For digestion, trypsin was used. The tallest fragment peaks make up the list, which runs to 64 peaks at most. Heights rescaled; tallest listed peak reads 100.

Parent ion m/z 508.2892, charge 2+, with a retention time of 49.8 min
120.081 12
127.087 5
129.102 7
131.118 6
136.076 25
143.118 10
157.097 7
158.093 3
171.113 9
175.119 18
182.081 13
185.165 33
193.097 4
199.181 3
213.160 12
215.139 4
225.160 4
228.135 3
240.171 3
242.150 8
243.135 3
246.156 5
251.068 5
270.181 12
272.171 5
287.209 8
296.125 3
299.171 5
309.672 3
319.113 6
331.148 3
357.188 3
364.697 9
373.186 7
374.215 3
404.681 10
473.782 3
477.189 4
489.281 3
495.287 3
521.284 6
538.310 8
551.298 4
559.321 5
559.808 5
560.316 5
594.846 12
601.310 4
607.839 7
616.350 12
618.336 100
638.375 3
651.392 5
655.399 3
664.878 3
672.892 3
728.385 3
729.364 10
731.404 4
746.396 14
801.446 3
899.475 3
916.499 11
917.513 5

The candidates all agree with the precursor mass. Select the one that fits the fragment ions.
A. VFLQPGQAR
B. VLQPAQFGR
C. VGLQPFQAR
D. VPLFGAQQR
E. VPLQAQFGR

Which one? C, VGLQPFQAR. Matched b and y ions per candidate: 4 for A, 3 for B, 11 for C, 2 for D and 2 for E.

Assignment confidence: 0.99
Ions assigned: 618.336 -> y5, 175.119 -> y1, 746.396 -> y6, 120.081 -> immonium F, 270.181 -> b3, 916.499 -> y8, 143.118 -> GL-28 internal, 729.364 -> y6-17, 171.113 -> GL internal, 242.150 -> LQ internal, 157.097 -> b2, 129.102 -> a2, 373.186 -> QPF internal, 521.284 -> y4, 299.171 -> GLQ internal, 246.156 -> y2, 601.310 -> y5-17, 357.188 -> y3-17, 495.287 -> b5, 899.475 -> y8-17, 309.672 -> y5(2+), 374.215 -> y3, 158.093 -> y1-17